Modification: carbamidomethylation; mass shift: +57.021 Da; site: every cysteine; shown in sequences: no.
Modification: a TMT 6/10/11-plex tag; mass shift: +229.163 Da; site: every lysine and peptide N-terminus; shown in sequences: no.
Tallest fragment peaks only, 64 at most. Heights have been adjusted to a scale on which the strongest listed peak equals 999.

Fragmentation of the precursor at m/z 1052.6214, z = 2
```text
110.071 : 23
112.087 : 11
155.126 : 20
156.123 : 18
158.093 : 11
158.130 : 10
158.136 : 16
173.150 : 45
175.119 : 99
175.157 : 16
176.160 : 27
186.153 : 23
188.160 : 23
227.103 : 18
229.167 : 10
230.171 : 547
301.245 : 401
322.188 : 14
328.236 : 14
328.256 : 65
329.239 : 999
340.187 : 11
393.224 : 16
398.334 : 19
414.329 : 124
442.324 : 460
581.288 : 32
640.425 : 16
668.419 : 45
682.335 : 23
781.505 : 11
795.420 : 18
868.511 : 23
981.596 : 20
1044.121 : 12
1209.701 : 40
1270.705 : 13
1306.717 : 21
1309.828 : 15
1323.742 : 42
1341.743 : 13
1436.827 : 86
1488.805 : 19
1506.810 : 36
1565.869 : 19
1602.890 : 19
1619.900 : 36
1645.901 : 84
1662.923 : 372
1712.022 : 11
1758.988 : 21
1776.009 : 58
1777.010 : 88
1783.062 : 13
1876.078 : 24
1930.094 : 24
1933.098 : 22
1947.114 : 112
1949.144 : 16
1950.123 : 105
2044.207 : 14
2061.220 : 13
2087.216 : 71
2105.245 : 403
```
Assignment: VIPELNGKLTGMAFR
Confidence: 0.99
Modified residues: only the fixed ones
Calculated monoisotopic mass: 2103.2280 Da
Cleavages seen: 12 of 14
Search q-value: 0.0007
Protein's organism: Homo sapiens
Neutral mass: 2103.228 Da
Labelled peaks: b1 (329.239), intact tag (230.171), b2 (442.324), a1 (301.245), y13 (1662.923), a2 (414.329), y1 (175.119), y14 M+1 (1777.010), y11 (1436.827), y13-NH3 (1645.901), y14 (1776.009), b4 (668.419), y10 (1323.742), y9 (1209.701), y5 (581.288), y6 (682.335), int. PELNGK (868.511), y14-NH3 (1758.988), y10-NH3 (1306.717), y12 (1565.869), y7 (795.420), int. PE (227.103), y3 (393.224), a4 (640.425), b8 (1309.828), y2 (322.188), b13 (1783.062), y1-NH3 (158.093), int. IPE (340.187), b12 (1712.022), R-NH3 immonium (112.087), b5 (781.505)

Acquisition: Taxon: Homo sapiens. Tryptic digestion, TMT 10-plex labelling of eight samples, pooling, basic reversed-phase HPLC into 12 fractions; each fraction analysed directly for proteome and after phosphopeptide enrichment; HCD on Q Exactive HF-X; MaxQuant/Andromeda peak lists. Experimental condition: strain: iPSC line with NKX2-1 GFP and SFTPC tdTomato reporters; material: iPSC-derived alveolar epithelial type 2 cells; genotype: doxycycline-inducible KRAS G12D in AAVS1; extract: whole proteome; tmt mix: doxycycline vs vehicle. Proteins were subjected to digestion with trypsin. Which instrument? Q Exactive HF-X. Charge deconvolution was applied to those fragments whose charge was readable.